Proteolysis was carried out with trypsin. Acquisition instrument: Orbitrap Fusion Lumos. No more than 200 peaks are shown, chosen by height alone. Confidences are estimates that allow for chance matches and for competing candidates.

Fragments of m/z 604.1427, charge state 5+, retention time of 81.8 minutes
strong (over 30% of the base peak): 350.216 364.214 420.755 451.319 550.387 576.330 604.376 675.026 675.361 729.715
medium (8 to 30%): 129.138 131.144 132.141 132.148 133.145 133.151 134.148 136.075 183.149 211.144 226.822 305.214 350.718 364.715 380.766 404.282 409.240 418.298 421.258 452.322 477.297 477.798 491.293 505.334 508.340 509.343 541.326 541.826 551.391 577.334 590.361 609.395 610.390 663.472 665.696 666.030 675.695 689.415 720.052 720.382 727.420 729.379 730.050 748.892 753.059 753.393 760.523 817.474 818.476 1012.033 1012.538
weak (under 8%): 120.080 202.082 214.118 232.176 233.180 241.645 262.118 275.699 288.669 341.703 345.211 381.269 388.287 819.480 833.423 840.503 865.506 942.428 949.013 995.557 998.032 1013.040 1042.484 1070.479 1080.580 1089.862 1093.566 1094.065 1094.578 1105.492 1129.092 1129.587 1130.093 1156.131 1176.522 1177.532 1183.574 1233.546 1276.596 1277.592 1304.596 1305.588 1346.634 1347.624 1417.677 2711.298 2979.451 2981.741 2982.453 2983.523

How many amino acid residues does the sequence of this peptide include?
20 residues long.

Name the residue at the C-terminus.
That is lysine (K).

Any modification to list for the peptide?
Yes - a TMTpro tag on the N-terminus and a TMTpro tag on K20.

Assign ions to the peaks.
451.319  y1
364.214  b3^2
675.361  b14^3+i
675.026  b14^3
550.387  y2
420.755  b4^2
729.715  b15^3+i
753.393  b16^3+i
477.297  b5^2
136.075  immonium Y
364.715  b3^2+i
727.420  b3
729.379  b15^3
675.695  b14^3+2i
131.144  reporter
753.059  b16^3
132.141  reporter
541.326  b6^2
380.766  y4^2
452.322  y1+i
760.523  y4
1012.033  b14^2
1012.538  b14^2+i
748.892  b10^2
133.145  reporter
133.151  reporter
132.148  reporter
590.361  b2
183.149  internal-PL-CO
663.472  y3
134.148  reporter
129.138  reporter
730.050  b15^3+2i
421.258  b4^2+i
551.391  y2+i
305.214  tag ion
404.282  b1
541.826  b6^2+i
477.798  b5^2+i
211.144  internal-PL
1094.065  b15^2+i
840.503  b4
1129.092  b16^2
1129.587  b16^2+i
381.269  y4^2+i
1093.566  b15^2
1013.040  b14^2+2i
1130.093  b16^2+2i
275.699  y2^2
1080.580  y16-NH3^2

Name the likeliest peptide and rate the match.
  [+304.2071]-VWHILQGDQDLREQYAPLVK[+304.2071] 0.99
Likely interfering peptide: [+304.2071]-EAAIQVSNVAIFNAATGK[+304.2071] (4+, m/z 603.85): y2 508.340, b3 576.330, b4 689.415, b5 817.474, y6 865.506